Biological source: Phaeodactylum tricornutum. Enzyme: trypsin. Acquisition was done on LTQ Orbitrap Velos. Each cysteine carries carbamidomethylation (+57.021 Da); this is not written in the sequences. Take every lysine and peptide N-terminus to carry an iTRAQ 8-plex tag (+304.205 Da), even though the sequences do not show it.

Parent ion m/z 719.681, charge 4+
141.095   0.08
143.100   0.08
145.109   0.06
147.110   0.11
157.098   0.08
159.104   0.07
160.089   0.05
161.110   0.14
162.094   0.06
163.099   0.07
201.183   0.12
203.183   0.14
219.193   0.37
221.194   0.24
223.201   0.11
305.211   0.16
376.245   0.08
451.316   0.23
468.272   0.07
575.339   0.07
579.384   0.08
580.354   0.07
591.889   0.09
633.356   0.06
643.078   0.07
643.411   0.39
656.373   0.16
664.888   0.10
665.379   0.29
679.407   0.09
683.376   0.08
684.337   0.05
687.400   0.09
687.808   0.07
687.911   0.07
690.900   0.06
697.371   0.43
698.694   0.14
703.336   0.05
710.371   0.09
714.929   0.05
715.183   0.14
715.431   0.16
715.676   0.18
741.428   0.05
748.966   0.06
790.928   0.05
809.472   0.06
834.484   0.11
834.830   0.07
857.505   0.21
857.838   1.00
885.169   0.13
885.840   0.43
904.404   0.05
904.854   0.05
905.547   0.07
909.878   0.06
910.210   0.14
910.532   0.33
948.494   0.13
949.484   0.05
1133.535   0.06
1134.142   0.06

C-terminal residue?
Lysine (K).

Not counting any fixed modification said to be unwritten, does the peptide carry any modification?
Nope.

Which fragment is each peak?
mz,ion
305.21,cleaved tag
376.25,b1
451.32,y1
580.35,y2
591.89,y5^2+
633.36,b3
643.41,y9^3+
690.90,b7^2+
715.18,p-H2O^4+
715.43,p-NH3^4+
715.68,p-NH3^4+ M+1
790.93,b9^2+
948.49,b6

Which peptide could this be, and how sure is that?
AQETVDKEAIAKVEK - 99%